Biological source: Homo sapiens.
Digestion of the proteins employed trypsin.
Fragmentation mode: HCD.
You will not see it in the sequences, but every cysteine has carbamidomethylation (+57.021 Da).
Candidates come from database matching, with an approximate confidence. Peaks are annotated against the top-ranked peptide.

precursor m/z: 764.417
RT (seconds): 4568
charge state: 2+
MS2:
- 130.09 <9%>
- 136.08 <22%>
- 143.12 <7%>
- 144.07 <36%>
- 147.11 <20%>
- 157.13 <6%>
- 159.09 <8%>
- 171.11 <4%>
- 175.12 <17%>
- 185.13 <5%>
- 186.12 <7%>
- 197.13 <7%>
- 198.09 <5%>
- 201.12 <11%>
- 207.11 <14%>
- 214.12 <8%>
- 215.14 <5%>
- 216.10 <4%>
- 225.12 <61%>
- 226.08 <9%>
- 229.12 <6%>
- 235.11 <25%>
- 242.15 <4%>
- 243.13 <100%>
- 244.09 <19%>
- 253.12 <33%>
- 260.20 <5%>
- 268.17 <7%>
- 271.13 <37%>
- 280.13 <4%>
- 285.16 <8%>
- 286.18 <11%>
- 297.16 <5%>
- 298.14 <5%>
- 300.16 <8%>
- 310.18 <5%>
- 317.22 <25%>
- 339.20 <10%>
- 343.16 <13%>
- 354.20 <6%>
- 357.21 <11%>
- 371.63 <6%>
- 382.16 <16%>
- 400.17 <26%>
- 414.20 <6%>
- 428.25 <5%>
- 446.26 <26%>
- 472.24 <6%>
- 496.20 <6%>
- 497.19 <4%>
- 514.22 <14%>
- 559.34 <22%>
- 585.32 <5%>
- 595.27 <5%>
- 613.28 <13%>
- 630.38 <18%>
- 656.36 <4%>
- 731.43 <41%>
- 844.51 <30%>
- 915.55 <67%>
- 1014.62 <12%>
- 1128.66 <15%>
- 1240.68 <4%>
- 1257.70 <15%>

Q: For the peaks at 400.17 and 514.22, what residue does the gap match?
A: The gap is 114.05, which matches asparagine (N), residue mass 114.04.

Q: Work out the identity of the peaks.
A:
147.11 → y1
260.20 → y2
317.22 → y3
446.26 → y4
559.34 → y5
630.38 → y6
731.43 → y7
844.51 → y8
915.55 → y9
1014.62 → y10
1128.66 → y11
1257.70 → y12
271.13 → b2
400.17 → b3
514.22 → b4
613.28 → b5
130.09 → y1-NH3
428.25 → y4-H2O
357.21 → y7-H2O^2
1240.68 → y12-NH3
253.12 → b2-H2O
382.16 → b3-H2O
496.20 → b4-H2O
497.19 → b4-NH3
595.27 → b5-H2O
144.07 → a1
243.13 → a2
143.12 → VA-CO internal
157.13 → AI-CO internal
171.11 → VA internal
185.13 → AI internal
186.12 → NV-CO internal
197.13 → IT-H2O internal
201.12 → VE-CO internal
214.12 → NV internal
215.14 → IT internal
216.10 → EN-CO internal
226.08 → EN-H2O internal
229.12 → VE internal
244.09 → EN internal
268.17 → AIT-H2O internal
285.16 → NVA internal
286.18 → AIT internal
300.16 → LEG internal
343.16 → VEN internal
414.20 → ENVA internal

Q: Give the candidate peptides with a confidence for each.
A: (ac)-EVENVAITALEGLK
Probability correct: 99%

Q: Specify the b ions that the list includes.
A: b2, b3, b4 and b5.

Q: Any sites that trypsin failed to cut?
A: Zero.